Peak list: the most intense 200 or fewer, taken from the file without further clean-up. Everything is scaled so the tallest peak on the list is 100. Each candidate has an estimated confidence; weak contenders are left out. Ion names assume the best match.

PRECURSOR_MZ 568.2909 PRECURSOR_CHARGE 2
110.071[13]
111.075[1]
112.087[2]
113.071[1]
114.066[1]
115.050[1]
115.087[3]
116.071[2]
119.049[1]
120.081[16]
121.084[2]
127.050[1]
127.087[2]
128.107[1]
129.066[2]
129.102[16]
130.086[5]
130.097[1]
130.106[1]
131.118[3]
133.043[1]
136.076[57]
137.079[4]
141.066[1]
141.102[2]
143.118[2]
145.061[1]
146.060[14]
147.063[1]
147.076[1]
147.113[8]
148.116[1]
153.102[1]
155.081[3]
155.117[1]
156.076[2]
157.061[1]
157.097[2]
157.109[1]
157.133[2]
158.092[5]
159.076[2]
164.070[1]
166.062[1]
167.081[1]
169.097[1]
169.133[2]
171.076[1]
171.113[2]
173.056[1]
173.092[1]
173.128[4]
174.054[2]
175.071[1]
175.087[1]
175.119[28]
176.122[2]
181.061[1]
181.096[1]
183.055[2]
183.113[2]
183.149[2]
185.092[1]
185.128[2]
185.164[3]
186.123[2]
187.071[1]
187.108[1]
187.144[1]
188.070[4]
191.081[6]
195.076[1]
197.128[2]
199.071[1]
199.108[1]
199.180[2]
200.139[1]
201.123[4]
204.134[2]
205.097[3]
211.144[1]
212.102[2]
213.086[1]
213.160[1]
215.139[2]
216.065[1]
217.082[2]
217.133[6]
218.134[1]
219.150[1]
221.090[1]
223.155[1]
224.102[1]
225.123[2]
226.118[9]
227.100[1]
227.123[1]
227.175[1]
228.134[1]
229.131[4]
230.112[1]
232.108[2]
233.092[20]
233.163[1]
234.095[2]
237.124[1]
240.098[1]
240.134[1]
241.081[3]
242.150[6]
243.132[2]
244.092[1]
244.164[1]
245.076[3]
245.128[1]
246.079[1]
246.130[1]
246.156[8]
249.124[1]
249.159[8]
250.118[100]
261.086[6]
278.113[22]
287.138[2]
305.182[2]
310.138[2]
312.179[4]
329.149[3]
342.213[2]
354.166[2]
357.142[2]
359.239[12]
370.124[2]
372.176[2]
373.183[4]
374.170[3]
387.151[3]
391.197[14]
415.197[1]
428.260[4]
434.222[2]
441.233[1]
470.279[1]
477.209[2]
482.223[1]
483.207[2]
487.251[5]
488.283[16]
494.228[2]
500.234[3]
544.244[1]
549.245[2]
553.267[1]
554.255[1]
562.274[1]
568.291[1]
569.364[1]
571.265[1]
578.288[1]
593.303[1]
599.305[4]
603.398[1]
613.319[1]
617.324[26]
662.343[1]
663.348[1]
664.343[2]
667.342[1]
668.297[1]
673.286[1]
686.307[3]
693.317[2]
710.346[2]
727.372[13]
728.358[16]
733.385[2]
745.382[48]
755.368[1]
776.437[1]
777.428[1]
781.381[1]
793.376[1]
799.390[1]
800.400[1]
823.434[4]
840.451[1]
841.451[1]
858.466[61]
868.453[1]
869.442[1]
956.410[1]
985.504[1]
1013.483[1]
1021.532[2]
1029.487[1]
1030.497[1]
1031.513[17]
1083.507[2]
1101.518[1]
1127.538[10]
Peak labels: 175.119 -> y1, 246.156 -> y2, 359.239 -> y3, 488.283 -> y4, 617.324 -> y5, 745.382 -> y6, 858.466 -> y7, 1021.532 -> y8, 278.113 -> b2, 391.197 -> b3, 157.109 -> y1-H2O, 158.092 -> y1-NH3, 229.131 -> y2-NH3, 342.213 -> y3-NH3, 727.372 -> y6-H2O, 728.358 -> y6-NH3, 840.451 -> y7-H2O, 261.086 -> b2-NH3, 373.183 -> b3-H2O, 374.170 -> b3-NH3, 250.118 -> a2, 568.291 -> p++, 157.133 -> int(LA-CO), 185.128 -> int(LA), 215.139 -> int(EL-CO), 225.123 -> int(EL-H2O), 242.150 -> int(LQ), 243.132 -> int(EL), 354.166 -> int(EEL-H2O), 372.176 -> int(EEL), 387.151 -> int(QEE), 500.234 -> int(LQEE), 112.087 -> imm. R-NH3, 136.076 -> imm. Y, 137.079 -> imm. Y isotope, 176.122 -> y1 isotope
Matches:
1. NYLQEELAR	99%
Modifications: none
Theoretical neutral mass: 1134.5669 Da
Precursor error: +0.3 ppm
Explained intensity: 56%
Order not shown by the fragments: none

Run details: Species listed for the study: Spodoptera frugiperda and Trichoplusia ni. Sample conditions: strain: Sf21; material: cells; extract: tryptic peptides, high pH reversed-phase prefractionated; method: MaxQuant Andromeda peak list, HCD FTMS. Digestion was done with trypsin. These are deconvoluted peaks, so an ion of higher charge, the precursor included, can appear at its 1+ m/z.